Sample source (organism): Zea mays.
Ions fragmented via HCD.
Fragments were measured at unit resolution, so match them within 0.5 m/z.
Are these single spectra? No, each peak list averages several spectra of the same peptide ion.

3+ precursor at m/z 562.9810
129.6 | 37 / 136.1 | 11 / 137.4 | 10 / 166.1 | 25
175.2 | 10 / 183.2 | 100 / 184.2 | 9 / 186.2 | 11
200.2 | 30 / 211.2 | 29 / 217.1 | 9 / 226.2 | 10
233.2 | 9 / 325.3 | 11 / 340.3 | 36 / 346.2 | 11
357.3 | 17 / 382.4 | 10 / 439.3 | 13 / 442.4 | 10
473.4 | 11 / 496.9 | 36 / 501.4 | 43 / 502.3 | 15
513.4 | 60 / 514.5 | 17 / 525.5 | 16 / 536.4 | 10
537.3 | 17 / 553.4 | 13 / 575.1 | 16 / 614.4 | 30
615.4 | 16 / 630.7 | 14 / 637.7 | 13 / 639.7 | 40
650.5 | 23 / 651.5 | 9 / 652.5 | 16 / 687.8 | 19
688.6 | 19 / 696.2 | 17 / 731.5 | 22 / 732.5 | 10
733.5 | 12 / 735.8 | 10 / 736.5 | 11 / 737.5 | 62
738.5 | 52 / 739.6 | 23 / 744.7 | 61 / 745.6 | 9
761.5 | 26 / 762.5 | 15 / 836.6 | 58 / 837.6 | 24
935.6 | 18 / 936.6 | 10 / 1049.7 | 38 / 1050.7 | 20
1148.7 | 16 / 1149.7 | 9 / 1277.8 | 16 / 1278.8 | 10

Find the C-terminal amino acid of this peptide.
Arginine, R.

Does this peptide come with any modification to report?
No modification to report.

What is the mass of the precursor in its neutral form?
Taking the proton mass 1.00728 off the m/z and then multiplying by 3 gives 1685.921 Da.

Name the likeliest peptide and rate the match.
AQPIEVNVVSHPIQR 0.99

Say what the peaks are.
y1 = 175.2; y4 = 513.4; y5 = 650.5; y6 = 737.5; y7 = 836.6; y8 = 935.6; y9 = 1049.7; y9(2+) = 525.5; y10 = 1148.7; y10(2+) = 575.1; y11 = 1277.8; y11(2+) = 639.7; y12(2+) = 696.2; y13(2+) = 744.7; y13(3+) = 496.9; b2 = 200.2; b2-NH3 = 183.2; a4 = 382.4; y4+i = 514.5; y5+i = 651.5; y7+i = 837.6; y8+i = 936.6; y9+i = 1050.7; y10+i = 1149.7; y11+i = 1278.8

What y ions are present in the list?
y1, y4, y5, y6, y7, y8, y9, y10, y11, y12 and y13.

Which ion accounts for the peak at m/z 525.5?
The peak at m/z 525.5 is the ion y9(2+), which here means the last 9 residues (NVVSHPIQR), charge 2+.

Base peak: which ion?
m/z 183.2 is b2-NH3: the first 2 residues (AQ), charge 1+ after loss of ammonia.

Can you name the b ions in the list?
b2.